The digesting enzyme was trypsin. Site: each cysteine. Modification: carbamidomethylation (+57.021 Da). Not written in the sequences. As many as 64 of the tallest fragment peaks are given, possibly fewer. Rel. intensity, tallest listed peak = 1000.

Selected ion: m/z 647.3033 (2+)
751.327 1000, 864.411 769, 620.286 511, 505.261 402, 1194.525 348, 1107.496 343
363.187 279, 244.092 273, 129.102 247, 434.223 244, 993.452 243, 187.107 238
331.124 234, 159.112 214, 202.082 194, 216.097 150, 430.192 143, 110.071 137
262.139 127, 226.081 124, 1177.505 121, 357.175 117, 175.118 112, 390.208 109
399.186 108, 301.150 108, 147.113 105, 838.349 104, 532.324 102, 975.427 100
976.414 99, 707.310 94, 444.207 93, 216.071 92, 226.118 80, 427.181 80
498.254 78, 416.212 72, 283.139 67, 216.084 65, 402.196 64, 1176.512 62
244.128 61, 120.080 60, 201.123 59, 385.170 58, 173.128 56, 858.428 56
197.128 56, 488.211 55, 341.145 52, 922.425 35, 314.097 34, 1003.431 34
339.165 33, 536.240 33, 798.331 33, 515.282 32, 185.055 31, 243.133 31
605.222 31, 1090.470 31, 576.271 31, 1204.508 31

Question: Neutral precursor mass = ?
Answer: First m/z − 1.00728, then × 2: 1292.592 Da.

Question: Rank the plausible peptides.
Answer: VSNELMDAATDK (very strong)

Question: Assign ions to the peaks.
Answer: 147.113 -> y_1 | 262.139 -> y_2 | 363.187 -> y_3 | 434.223 -> y_4 | 505.261 -> y_5 | 620.286 -> y_6 | 751.327 -> y_7 | 864.411 -> y_8 | 993.452 -> y_9 | 1107.496 -> y_10 | 1194.525 -> y_11 | 187.107 -> b_2 | 301.150 -> b_3 | 430.192 -> b_4 | 129.102 -> y_1-H2O | 244.128 -> y_2-H2O | 416.212 -> y_4-H2O | 1090.470 -> y_10-NH3 | 1176.512 -> y_11-H2O | 1177.505 -> y_11-NH3 | 283.139 -> b_3-H2O | 159.112 -> a_2 | 402.196 -> a_4 | 202.082 -> internal SN | 216.097 -> internal NE-CO | 226.081 -> internal NE-H2O | 243.133 -> internal EL | 244.092 -> internal NE | 331.124 -> internal SNE | 339.165 -> internal NEL-H2O | 357.175 -> internal NEL | 444.207 -> internal SNEL

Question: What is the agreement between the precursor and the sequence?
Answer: Expected m/z 647.3032; deviation +0.2 ppm.

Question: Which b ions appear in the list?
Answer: b2, b3 and b4.